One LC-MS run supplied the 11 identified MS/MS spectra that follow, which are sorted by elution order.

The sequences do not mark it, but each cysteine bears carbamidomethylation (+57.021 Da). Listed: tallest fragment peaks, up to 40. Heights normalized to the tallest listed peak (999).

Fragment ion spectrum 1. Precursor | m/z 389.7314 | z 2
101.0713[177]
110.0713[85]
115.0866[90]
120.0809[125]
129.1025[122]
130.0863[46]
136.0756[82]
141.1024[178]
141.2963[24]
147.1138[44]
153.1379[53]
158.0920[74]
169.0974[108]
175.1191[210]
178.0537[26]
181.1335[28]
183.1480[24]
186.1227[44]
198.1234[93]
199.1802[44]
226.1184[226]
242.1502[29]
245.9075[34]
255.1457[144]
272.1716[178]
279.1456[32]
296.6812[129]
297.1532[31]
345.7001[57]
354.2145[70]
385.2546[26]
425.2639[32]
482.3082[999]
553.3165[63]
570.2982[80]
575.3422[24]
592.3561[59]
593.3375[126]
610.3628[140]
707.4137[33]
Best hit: APQPIPR (confidence 0.99)
Annotated peaks:
101.0713[177] Q immonium
110.0713[85] none
115.0866[90] none
120.0809[125] none
129.1025[122] none
130.0863[46] none
136.0756[82] none
141.1024[178] a2
141.2963[24] none
147.1138[44] none
153.1379[53] none
158.0920[74] y1-NH3
169.0974[108] b2
175.1191[210] y1
178.0537[26] none
181.1335[28] none
183.1480[24] none
186.1227[44] none
198.1234[93] PQ-CO internal
199.1802[44] none
226.1184[226] PQ internal
242.1502[29] none
245.9075[34] none
255.1457[144] y2-NH3
272.1716[178] y2
279.1456[32] b3-H2O
296.6812[129] none
297.1532[31] b3
345.7001[57] y6-NH3^2
354.2145[70] y6^2
385.2546[26] y3
425.2639[32] none
482.3082[999] y4
553.3165[63] none
570.2982[80] none
575.3422[24] none
592.3561[59] none
593.3375[126] y5-NH3
610.3628[140] y5
707.4137[33] y6

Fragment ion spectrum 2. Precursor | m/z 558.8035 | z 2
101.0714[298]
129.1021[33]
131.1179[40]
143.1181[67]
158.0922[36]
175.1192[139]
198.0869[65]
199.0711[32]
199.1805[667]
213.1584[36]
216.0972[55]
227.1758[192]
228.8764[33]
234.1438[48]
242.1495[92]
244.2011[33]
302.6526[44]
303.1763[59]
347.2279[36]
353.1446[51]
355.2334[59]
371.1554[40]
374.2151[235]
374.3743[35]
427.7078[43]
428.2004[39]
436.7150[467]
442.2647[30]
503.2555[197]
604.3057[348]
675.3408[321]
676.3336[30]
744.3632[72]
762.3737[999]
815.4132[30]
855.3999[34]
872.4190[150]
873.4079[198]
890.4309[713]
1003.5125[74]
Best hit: LLQSATEAQR (confidence 0.99)
Annotated peaks:
101.0714[298] Q immonium
129.1021[33] none
131.1179[40] none
143.1181[67] none
158.0922[36] y1-NH3
175.1192[139] y1
198.0869[65] QS-H2O internal
199.0711[32] none
199.1805[667] a2
213.1584[36] none
216.0972[55] QS internal
227.1758[192] b2
228.8764[33] none
234.1438[48] none
242.1495[92] LQ internal
244.2011[33] none
302.6526[44] y5^2
303.1763[59] y2
347.2279[36] none
353.1446[51] none
355.2334[59] b3
371.1554[40] none
374.2151[235] y3
374.3743[35] none
427.7078[43] none
428.2004[39] none
436.7150[467] y8-H2O^2
442.2647[30] b4
503.2555[197] y4
604.3057[348] y5
675.3408[321] y6
676.3336[30] none
744.3632[72] y7-H2O
762.3737[999] y7
815.4132[30] none
855.3999[34] none
872.4190[150] y8-H2O
873.4079[198] y8-NH3
890.4309[713] y8
1003.5125[74] y9

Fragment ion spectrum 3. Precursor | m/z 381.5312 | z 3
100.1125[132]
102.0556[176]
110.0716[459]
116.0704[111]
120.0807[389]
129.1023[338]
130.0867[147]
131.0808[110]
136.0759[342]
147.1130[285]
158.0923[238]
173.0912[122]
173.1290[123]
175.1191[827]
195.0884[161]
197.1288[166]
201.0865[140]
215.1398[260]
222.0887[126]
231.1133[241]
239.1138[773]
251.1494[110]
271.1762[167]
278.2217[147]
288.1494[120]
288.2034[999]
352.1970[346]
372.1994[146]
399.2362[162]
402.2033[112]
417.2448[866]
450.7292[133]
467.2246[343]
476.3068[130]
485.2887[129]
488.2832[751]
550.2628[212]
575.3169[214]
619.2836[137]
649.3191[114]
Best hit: THLDTSAELR (confidence 0.99)
Annotated peaks:
100.1125[132] none
102.0556[176] E immonium
110.0716[459] H immonium
116.0704[111] none
120.0807[389] none
129.1023[338] none
130.0867[147] none
131.0808[110] none
136.0759[342] none
147.1130[285] none
158.0923[238] y1-NH3
173.0912[122] AE-CO internal
173.1290[123] none
175.1191[827] y1
195.0884[161] none
197.1288[166] none
201.0865[140] AE internal
215.1398[260] none
222.0887[126] none
231.1133[241] none
239.1138[773] b2
251.1494[110] HL internal
271.1762[167] y2-NH3
278.2217[147] none
288.1494[120] none
288.2034[999] y2
352.1970[346] b3
372.1994[146] none
399.2362[162] y3-H2O
402.2033[112] none
417.2448[866] y3
450.7292[133] none
467.2246[343] b4
476.3068[130] none
485.2887[129] none
488.2832[751] y4
550.2628[212] b5-H2O
575.3169[214] y5
619.2836[137] none
649.3191[114] none

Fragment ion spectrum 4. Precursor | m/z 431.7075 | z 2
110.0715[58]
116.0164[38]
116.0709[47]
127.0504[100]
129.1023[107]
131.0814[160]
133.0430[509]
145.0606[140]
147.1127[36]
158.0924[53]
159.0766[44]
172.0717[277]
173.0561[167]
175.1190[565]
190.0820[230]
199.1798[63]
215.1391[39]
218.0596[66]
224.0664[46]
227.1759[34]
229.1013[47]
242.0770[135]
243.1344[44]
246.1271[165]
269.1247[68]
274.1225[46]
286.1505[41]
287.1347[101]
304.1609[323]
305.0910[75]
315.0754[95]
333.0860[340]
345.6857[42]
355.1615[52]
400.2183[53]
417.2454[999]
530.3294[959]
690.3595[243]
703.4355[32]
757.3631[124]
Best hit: DGCIIER (confidence 0.99)
Annotated peaks:
110.0715[58] none
116.0164[38] none
116.0709[47] none
127.0504[100] none
129.1023[107] none
131.0814[160] none
133.0430[509] C(cam) immonium
145.0606[140] a2
147.1127[36] none
158.0924[53] y1-NH3
159.0766[44] none
172.0717[277] none
173.0561[167] b2
175.1190[565] y1
190.0820[230] none
199.1798[63] II-CO internal
215.1391[39] IE-CO internal
218.0596[66] GC internal
224.0664[46] none
227.1759[34] II internal
229.1013[47] none
242.0770[135] none
243.1344[44] IE internal
246.1271[165] CI-CO internal
269.1247[68] none
274.1225[46] CI internal
286.1505[41] y2-H2O
287.1347[101] y2-NH3
304.1609[323] y2
305.0910[75] a3
315.0754[95] b3-H2O
333.0860[340] b3
345.6857[42] y5^2
355.1615[52] none
400.2183[53] y3-NH3
417.2454[999] y3
530.3294[959] y4
690.3595[243] y5
703.4355[32] none
757.3631[124] none

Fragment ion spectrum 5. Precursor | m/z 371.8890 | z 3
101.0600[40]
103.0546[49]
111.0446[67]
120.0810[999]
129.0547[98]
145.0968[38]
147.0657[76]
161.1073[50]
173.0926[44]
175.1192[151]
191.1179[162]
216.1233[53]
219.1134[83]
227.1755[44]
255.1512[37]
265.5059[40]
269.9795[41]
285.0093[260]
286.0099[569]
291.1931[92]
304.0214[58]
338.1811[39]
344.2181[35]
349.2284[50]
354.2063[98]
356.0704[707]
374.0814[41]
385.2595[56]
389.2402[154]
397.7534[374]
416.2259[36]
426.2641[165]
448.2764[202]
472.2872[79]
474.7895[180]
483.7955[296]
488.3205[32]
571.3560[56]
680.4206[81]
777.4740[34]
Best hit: FATPGVRPLR (confidence 0.99)
Annotated peaks:
101.0600[40] none
103.0546[49] none
111.0446[67] none
120.0810[999] F immonium
129.0547[98] none
145.0968[38] AT-CO internal
147.0657[76] none
161.1073[50] none
173.0926[44] AT internal
175.1192[151] y1
191.1179[162] a2
216.1233[53] none
219.1134[83] b2
227.1755[44] none
255.1512[37] none
265.5059[40] y7^3
269.9795[41] none
285.0093[260] none
286.0099[569] none
291.1931[92] none
304.0214[58] none
338.1811[39] none
344.2181[35] none
349.2284[50] y6^2
354.2063[98] none
356.0704[707] none
374.0814[41] none
385.2595[56] y3
389.2402[154] y7-NH3^2
397.7534[374] y7^2
416.2259[36] none
426.2641[165] none
448.2764[202] y8^2
472.2872[79] none
474.7895[180] y9-H2O^2
483.7955[296] y9^2
488.3205[32] none
571.3560[56] none
680.4206[81] y6-NH3
777.4740[34] y7-NH3

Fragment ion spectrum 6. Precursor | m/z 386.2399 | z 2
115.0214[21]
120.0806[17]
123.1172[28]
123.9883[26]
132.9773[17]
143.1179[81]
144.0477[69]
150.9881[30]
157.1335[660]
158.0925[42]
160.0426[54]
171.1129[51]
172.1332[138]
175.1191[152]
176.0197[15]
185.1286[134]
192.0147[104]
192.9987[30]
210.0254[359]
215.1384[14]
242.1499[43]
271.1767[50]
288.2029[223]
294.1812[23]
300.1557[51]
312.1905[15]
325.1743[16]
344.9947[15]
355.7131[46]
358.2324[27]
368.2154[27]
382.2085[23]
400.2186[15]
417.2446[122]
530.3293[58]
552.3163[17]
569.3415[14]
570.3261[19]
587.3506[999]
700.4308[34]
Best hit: ALGLELR (confidence 0.99)
Annotated peaks:
115.0214[21] none
120.0806[17] none
123.1172[28] none
123.9883[26] none
132.9773[17] none
143.1179[81] LG-CO internal
144.0477[69] none
150.9881[30] none
157.1335[660] a2
158.0925[42] y1-NH3
160.0426[54] none
171.1129[51] LG internal
172.1332[138] none
175.1191[152] y1
176.0197[15] none
185.1286[134] b2
192.0147[104] none
192.9987[30] none
210.0254[359] none
215.1384[14] none
242.1499[43] b3
271.1767[50] y2-NH3
288.2029[223] y2
294.1812[23] y5^2
300.1557[51] GLE internal
312.1905[15] none
325.1743[16] none
344.9947[15] none
355.7131[46] none
358.2324[27] none
368.2154[27] none
382.2085[23] none
400.2186[15] y3-NH3
417.2446[122] y3
530.3293[58] y4
552.3163[17] none
569.3415[14] y5-H2O
570.3261[19] y5-NH3
587.3506[999] y5
700.4308[34] y6

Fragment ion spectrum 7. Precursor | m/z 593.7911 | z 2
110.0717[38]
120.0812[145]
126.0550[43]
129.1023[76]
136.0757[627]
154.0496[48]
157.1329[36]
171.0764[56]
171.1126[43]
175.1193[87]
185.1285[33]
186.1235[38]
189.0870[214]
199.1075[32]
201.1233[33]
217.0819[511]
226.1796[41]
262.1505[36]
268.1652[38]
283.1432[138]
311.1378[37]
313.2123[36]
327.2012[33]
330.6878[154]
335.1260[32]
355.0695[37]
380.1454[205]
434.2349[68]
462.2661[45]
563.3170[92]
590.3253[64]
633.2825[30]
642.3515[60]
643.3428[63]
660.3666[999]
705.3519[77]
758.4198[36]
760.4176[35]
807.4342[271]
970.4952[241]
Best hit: SEYFPTLSSR (confidence 0.99)
Annotated peaks:
110.0717[38] none
120.0812[145] F immonium
126.0550[43] none
129.1023[76] none
136.0757[627] Y immonium
154.0496[48] none
157.1329[36] none
171.0764[56] none
171.1126[43] PT-CO internal
175.1193[87] y1
185.1285[33] none
186.1235[38] none
189.0870[214] a2
199.1075[32] PT internal
201.1233[33] LS internal
217.0819[511] b2
226.1796[41] none
262.1505[36] y2
268.1652[38] none
283.1432[138] YF-CO internal
311.1378[37] YF internal
313.2123[36] none
327.2012[33] none
330.6878[154] y6^2
335.1260[32] none
355.0695[37] none
380.1454[205] b3
434.2349[68] none
462.2661[45] y4
563.3170[92] y5
590.3253[64] none
633.2825[30] none
642.3515[60] y6-H2O
643.3428[63] y6-NH3
660.3666[999] y6
705.3519[77] none
758.4198[36] none
760.4176[35] none
807.4342[271] y7
970.4952[241] y8

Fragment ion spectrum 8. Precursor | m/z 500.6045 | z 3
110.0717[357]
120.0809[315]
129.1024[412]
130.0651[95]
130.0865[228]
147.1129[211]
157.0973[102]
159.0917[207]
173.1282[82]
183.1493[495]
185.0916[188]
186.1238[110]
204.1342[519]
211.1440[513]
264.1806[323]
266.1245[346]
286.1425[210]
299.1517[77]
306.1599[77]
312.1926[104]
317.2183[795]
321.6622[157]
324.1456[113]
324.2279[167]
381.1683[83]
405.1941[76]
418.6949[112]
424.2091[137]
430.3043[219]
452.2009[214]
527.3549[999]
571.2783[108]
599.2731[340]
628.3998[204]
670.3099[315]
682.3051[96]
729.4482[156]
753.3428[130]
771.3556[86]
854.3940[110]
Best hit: AGHWFATTTPIIGK (confidence 0.99)
Annotated peaks:
110.0717[357] H immonium
120.0809[315] F immonium
129.1024[412] y1-H2O
130.0651[95] none
130.0865[228] y1-NH3
147.1129[211] y1
157.0973[102] none
159.0917[207] W immonium
173.1282[82] none
183.1493[495] PI-CO internal
185.0916[188] none
186.1238[110] y2-H2O
204.1342[519] y2
211.1440[513] PI internal
264.1806[323] y5^2
266.1245[346] b3
286.1425[210] none
299.1517[77] none
306.1599[77] none
312.1926[104] TPI internal
317.2183[795] y3
321.6622[157] none
324.1456[113] HW internal
324.2279[167] PII internal
381.1683[83] GHW internal
405.1941[76] WFA internal
418.6949[112] none
424.2091[137] a4
430.3043[219] y4
452.2009[214] b4
527.3549[999] y5
571.2783[108] a5
599.2731[340] b5
628.3998[204] y6
670.3099[315] b6
682.3051[96] none
729.4482[156] y7
753.3428[130] b7-H2O
771.3556[86] b7
854.3940[110] b8-H2O

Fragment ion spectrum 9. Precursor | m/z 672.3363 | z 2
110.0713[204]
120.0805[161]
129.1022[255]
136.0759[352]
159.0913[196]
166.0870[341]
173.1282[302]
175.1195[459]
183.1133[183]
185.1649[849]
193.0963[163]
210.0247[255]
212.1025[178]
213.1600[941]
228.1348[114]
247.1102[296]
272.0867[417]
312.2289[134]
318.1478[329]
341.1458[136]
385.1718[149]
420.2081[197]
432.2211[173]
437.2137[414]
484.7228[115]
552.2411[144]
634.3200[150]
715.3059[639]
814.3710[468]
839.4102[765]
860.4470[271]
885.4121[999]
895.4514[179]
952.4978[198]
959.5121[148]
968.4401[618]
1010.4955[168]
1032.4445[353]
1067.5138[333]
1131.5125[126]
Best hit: VLVM[Oxidation]AVYDFDR (confidence 0.99)
Annotated peaks:
110.0713[204] none
120.0805[161] F immonium
129.1022[255] none
136.0759[352] Y immonium
159.0913[196] none
166.0870[341] none
173.1282[302] none
175.1195[459] y1
183.1133[183] none
185.1649[849] a2
193.0963[163] none
210.0247[255] none
212.1025[178] none
213.1600[941] b2
228.1348[114] none
247.1102[296] VM[Oxidation] internal
272.0867[417] none
312.2289[134] b3
318.1478[329] VM[Oxidation]A internal
341.1458[136] none
385.1718[149] none
420.2081[197] none
432.2211[173] none
437.2137[414] y3
484.7228[115] none
552.2411[144] y4
634.3200[150] none
715.3059[639] y5
814.3710[468] y6
839.4102[765] none
860.4470[271] none
885.4121[999] y7
895.4514[179] none
952.4978[198] none
959.5121[148] none
968.4401[618] none
1010.4955[168] none
1032.4445[353] y8
1067.5138[333] y9-CH4SO
1131.5125[126] y9

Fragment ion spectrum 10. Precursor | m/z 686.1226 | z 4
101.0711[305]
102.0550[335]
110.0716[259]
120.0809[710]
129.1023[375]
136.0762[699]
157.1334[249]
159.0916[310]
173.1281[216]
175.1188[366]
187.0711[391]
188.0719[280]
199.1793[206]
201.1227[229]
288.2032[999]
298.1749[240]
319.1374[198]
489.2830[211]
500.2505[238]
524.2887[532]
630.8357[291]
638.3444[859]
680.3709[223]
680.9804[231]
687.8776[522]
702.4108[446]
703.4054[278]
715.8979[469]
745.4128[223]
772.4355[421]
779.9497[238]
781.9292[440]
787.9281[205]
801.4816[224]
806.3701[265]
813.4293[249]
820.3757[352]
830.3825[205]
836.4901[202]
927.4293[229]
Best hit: SPLSDSILGEQALAVTDDKVSVLDLR (confidence 0.90)
Annotated peaks:
101.0711[305] Q immonium
102.0550[335] E immonium
110.0716[259] none
120.0809[710] none
129.1023[375] none
136.0762[699] none
157.1334[249] none
159.0916[310] none
173.1281[216] none
175.1188[366] y1
187.0711[391] none
188.0719[280] none
199.1793[206] none
201.1227[229] none
288.2032[999] y2
298.1749[240] b3
319.1374[198] none
489.2830[211] none
500.2505[238] none
524.2887[532] none
630.8357[291] y11^2
638.3444[859] none
680.3709[223] y12^2
680.9804[231] none
687.8776[522] none
702.4108[446] y6
703.4054[278] none
715.8979[469] y13^2
745.4128[223] none
772.4355[421] y14^2
779.9497[238] none
781.9292[440] none
787.9281[205] none
801.4816[224] y7
806.3701[265] none
813.4293[249] b8
820.3757[352] none
830.3825[205] none
836.4901[202] none
927.4293[229] none

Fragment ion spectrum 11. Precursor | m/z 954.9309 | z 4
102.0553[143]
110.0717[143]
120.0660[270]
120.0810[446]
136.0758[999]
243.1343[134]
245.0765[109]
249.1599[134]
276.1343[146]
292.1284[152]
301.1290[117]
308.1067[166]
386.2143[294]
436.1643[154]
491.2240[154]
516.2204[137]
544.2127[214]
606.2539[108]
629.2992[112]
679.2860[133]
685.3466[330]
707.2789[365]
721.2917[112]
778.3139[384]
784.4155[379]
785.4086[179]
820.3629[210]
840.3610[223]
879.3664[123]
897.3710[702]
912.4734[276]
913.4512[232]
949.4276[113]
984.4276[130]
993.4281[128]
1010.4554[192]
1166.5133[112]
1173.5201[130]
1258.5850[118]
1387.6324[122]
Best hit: TQRPAMVQTEDEYQFCFQAALEYLGSFDHYAT (confidence 0.90)
Annotated peaks:
102.0553[143] y1-H2O
110.0717[143] H immonium
120.0660[270] y1
120.0810[446] F immonium
136.0758[999] Y immonium
243.1343[134] LE internal
245.0765[109] ED internal
249.1599[134] none
276.1343[146] QF internal
292.1284[152] YQ internal
301.1290[117] HY internal
308.1067[166] FC internal
386.2143[294] b3
436.1643[154] QFC internal
491.2240[154] y4
516.2204[137] none
544.2127[214] none
606.2539[108] y5
629.2992[112] b11^2
679.2860[133] none
685.3466[330] b6
707.2789[365] none
721.2917[112] none
778.3139[384] none
784.4155[379] b7
785.4086[179] none
820.3629[210] none
840.3610[223] y7
879.3664[123] y8-H2O
897.3710[702] y8
912.4734[276] b8
913.4512[232] none
949.4276[113] none
984.4276[130] b16-NH3^2
993.4281[128] none
1010.4554[192] y9
1166.5133[112] none
1173.5201[130] y10
1258.5850[118] none
1387.6324[122] none

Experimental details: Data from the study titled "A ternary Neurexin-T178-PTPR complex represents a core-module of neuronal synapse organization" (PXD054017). The study covers Mus musculus and Rattus norvegicus. The sample: genotype: T178B knockdown (shRNA); treatment: affinity purification with anti-PTPRS; method: Q Exactive HF-X, HCD top25. The enzyme used for digestion was trypsin.